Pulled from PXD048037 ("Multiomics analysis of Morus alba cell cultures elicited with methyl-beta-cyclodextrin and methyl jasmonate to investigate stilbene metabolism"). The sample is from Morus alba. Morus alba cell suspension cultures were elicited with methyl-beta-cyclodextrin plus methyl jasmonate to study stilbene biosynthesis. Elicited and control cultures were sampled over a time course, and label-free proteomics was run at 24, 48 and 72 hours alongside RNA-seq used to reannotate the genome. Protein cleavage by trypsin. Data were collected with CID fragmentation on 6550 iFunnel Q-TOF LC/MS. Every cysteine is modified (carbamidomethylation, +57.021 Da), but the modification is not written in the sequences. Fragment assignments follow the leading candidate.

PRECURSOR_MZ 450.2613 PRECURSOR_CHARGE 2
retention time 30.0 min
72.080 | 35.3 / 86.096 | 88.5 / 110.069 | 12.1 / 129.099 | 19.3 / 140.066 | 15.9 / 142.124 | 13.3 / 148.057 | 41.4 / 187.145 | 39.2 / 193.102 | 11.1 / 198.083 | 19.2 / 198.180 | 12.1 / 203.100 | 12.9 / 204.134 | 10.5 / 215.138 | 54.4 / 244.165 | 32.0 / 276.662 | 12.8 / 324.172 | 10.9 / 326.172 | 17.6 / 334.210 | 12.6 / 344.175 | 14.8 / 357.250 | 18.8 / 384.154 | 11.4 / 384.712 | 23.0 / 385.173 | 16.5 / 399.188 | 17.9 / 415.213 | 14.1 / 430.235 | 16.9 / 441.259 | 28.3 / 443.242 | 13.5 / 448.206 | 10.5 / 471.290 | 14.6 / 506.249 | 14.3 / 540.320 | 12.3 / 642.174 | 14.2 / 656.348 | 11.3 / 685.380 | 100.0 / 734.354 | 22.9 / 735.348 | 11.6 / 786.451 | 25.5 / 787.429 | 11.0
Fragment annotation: {"y2 +PK": 244.165, "y3 +L": 357.250, "y7": 685.380, "y8 +T": 786.451, "b2 +LT": 215.138, "b3 +E": 344.175, "b4 +A": 415.213, "y8-18(2+)": 384.712, "b3-18": 326.172, "a2": 187.145, "precursor-18(2+)": 441.259, "imm(L/I)": 86.096}
Putative IDs:
1. LTEAGALPK [probable, 95%]
Modifications: none
Precursor mass error: -4.8 ppm
Share of listed intensity explained: 51%
Observed mass: 898.508 Da
Termini: one end was not made by the enzyme